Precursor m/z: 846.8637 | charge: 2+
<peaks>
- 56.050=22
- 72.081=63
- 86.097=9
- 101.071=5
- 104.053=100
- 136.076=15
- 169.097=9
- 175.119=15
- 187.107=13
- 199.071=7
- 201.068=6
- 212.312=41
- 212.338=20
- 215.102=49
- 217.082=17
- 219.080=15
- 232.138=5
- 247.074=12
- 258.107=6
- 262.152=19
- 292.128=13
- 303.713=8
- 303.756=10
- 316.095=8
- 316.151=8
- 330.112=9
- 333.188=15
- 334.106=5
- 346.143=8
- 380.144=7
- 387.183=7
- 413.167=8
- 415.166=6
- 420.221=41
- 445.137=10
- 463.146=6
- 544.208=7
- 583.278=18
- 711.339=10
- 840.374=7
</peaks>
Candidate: VDMSEYQEQYSASR (confidence 99%)
Modified residues: none
Molecular formula: C70H105N19O28S
Calculated mass: 1691.7097 Da
Share of listed intensity explained: 75%
Cleavages seen: 9 of 13
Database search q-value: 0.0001
From protein: ATP-binding subunit ClpA (ClpA) (FTRO_0050940, A0A3F3H046)
Order not shown by the fragments: V1-D2, S4-Q7
Fragment ions:
<peaks>
- 56.050=22 (none)
- 72.081=63 (V immonium)
- 86.097=9 (none)
- 101.071=5 (Q immonium)
- 104.053=100 (M immonium)
- 136.076=15 (Y immonium)
- 169.097=9 (none)
- 175.119=15 (y1)
- 187.107=13 (a2)
- 199.071=7 (SE-H2O internal)
- 201.068=6 (MS-H2O internal)
- 212.312=41 (none)
- 212.338=20 (none)
- 215.102=49 (b2)
- 217.082=17 (SE internal)
- 219.080=15 (MS internal)
- 232.138=5 (none)
- 247.074=12 (DM internal)
- 258.107=6 (QE internal)
- 262.152=19 (y2)
- 292.128=13 (YQ internal)
- 303.713=8 (none)
- 303.756=10 (none)
- 316.095=8 (DMS-H2O internal)
- 316.151=8 (none)
- 330.112=9 (none)
- 333.188=15 (y3)
- 334.106=5 (DMS internal)
- 346.143=8 (b3)
- 380.144=7 (SEY internal)
- 387.183=7 (none)
- 413.167=8 (none)
- 415.166=6 (b4-H2O)
- 420.221=41 (y4)
- 445.137=10 (none)
- 463.146=6 (DMSE internal)
- 544.208=7 (b5-H2O)
- 583.278=18 (y5)
- 711.339=10 (y6)
- 840.374=7 (y7)
</peaks>

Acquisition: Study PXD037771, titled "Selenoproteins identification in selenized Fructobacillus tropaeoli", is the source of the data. Organism(s): Fructobacillus tropaeoli. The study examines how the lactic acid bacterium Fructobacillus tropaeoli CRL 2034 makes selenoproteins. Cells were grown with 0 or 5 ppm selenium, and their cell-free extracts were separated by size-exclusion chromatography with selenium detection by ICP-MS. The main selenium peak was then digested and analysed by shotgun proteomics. Sample conditions: strain: CRL 2034; material: cell-free extract; medium: MRSf; time: 24 h growth; extract: size-exclusion chromatography selenium peak fraction, trypsin digest. The peptides result from digestion with trypsin. Fragmentation by HCD; spectra measured on Q Exactive HF.